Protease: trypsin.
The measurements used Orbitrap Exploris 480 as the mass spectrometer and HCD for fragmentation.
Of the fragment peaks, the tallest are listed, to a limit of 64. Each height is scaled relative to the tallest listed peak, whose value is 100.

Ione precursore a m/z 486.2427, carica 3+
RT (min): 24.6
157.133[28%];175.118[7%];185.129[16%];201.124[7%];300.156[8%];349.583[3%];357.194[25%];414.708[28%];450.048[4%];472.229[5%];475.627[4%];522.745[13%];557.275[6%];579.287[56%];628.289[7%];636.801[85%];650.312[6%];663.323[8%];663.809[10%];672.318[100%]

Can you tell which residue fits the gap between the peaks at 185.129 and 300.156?
The two peaks differ by 115.027; this matches aspartate (D), residue mass 115.027.

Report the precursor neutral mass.
1455.706 Da, calculated as (m/z − 1.00728) × 3.

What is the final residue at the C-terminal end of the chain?
R = arginine.

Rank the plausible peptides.
- IADLTDDRGHSTR (99%)

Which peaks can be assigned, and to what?
a2 at 157.133, y1 at 175.118, b2 at 185.129, b3 at 300.156, y6²⁺ at 357.194, y7²⁺ at 414.708, y9²⁺ at 522.745, y5 at 557.275, y10²⁺ at 579.287, y11-NH3²⁺ at 628.289, y11²⁺ at 636.801, y12-NH3²⁺ at 663.809, y12²⁺ at 672.318

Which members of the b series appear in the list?
b2 and b3.